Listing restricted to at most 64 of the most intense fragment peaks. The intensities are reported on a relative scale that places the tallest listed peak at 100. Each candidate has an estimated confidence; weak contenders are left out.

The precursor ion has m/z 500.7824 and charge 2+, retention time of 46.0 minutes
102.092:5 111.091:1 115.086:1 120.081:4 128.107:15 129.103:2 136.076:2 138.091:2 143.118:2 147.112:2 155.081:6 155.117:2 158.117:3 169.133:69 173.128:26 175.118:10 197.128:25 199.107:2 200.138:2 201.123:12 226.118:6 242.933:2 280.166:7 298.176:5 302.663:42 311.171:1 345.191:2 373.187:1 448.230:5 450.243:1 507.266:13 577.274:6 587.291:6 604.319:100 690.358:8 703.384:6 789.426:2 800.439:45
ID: VTPVPGAFGR
Estimated confidence: 99%
PTMs: none
Formula: C46H73N13O12
Calculated mass: 999.5502 Da
Mass error: +0.1 ppm
Cleavages seen: 6 of 9
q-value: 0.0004
Precursor neutral mass: 999.550 Da
Stretches of unproven order: V1-T2, A7-G9
Identified fragments: 120.081 (F immonium), 155.081 (int PG), 169.133 (int PV-CO), 173.128 (a(2)), 175.118 (y(1)), 197.128 (int PV), 199.107 (int TP), 201.123 (b(2)), 226.118 (int PGA), 280.166 (b(3)-H2O), 298.176 (b(3)), 302.663 (y(6)++), 373.187 (int PGAF), 450.243 (y(4)), 507.266 (y(5)), 587.291 (y(6)-NH3), 604.319 (y(6)), 703.384 (y(7)), 800.439 (y(8))

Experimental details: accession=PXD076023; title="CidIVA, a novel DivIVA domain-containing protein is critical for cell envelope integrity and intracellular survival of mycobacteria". Sample details: organism: Mycobacterium smegmatis; material: cell lysate immunoprecipitate; treatment: anti-FLAG pull-down; time: 12 h growth. For digestion, trypsin was used. Instrument = orbitrap; fragmentation = HCD.